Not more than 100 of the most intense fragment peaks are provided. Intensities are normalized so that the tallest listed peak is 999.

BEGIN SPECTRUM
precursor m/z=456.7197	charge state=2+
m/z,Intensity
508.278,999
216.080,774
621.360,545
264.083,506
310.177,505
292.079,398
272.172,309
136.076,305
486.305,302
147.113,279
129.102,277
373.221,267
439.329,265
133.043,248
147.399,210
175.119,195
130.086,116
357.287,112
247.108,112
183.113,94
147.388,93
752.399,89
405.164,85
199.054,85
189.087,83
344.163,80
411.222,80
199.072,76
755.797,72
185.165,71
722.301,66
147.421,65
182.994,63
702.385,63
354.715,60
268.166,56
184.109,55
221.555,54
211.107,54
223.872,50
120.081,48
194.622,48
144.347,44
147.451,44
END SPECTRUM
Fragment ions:
mz,ion
129.102,y1-H2O+
130.086,y1-NH3+
133.043,a1+
136.076,imm(Y)
147.113,y1+
264.083,a2+
292.079,b2+
310.177,y2+
405.164,b3+
411.222,y3+
508.278,y4+
621.360,y5+
752.399,y6+
Top hit: C[+57.0215]MLPTYK, 99%
Modifications: carbamidomethylation on C1; Calculated monoisotopic mass: 911.4245 Da; Bond coverage: 6 of 6; Observed mass: 911.425 Da

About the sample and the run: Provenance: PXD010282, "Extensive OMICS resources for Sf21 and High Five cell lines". The study covers Spodoptera frugiperda and Trichoplusia ni. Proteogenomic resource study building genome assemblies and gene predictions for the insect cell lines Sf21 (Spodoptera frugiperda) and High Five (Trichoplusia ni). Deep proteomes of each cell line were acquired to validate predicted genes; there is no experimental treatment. The sample: strain: High Five; material: cells; extract: tryptic peptides, high pH reversed-phase prefractionated; method: MaxQuant Andromeda peak list, HCD FTMS. enzyme=trypsin. Processing: isotope clusters collapsed and converted to charge 1; other peaks left as measured.